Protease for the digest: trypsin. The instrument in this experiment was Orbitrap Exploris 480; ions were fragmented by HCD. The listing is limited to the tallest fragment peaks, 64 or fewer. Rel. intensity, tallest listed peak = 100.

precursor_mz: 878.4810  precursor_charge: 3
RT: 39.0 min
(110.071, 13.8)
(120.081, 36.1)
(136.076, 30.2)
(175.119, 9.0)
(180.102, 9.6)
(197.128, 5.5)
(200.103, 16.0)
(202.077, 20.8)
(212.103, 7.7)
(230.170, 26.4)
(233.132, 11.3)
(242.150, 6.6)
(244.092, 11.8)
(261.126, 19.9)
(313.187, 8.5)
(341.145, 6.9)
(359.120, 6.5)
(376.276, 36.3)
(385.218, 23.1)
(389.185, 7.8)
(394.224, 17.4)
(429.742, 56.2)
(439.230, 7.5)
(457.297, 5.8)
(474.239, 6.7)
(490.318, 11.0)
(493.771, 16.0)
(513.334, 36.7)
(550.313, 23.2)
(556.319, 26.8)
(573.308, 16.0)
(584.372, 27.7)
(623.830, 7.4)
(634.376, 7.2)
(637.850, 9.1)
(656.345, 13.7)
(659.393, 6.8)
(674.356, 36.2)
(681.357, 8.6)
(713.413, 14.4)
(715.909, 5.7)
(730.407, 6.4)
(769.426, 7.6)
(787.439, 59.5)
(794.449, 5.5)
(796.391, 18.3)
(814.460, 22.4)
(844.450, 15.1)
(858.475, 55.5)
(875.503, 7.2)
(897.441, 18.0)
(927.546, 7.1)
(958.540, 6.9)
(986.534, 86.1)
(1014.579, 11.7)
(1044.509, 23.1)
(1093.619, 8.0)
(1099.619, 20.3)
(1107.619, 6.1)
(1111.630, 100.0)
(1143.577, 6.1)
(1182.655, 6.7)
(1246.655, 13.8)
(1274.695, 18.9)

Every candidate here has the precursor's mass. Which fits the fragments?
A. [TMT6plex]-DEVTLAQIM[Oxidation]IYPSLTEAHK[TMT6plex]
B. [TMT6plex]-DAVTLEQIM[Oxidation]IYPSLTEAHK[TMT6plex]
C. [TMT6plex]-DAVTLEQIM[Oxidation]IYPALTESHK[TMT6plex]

Result: A, [TMT6plex]-DEVTLAQIM[Oxidation]IYPSLTEAHK[TMT6plex].

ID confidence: 0.99
Assigned peaks:
y1 376.276
y2 513.334
y3 584.372
y4 713.413
y5 814.460
y6 927.546
y7 1014.579
y8 1111.630
y8 2+ 556.319
y9 1274.695
y9 2+ 637.850
b2 474.239
b3 573.308
b4 674.356
b5 787.439
b6 858.475
b7 986.534
b8 1099.619
b9 1246.655
y8-H2O 1093.619
b4-H2O 656.345
b5-H2O 769.426
b9-CH4SO 1182.655
a7 958.540
internal AQ 200.103
internal IM[Oxidation]-CO 233.132
internal QI 242.150
internal IM[Oxidation] 261.126
internal LAQ 313.187
internal QIM[Oxidation] 389.185
immonium H 110.071
immonium Y 136.076
cleaved tag 230.170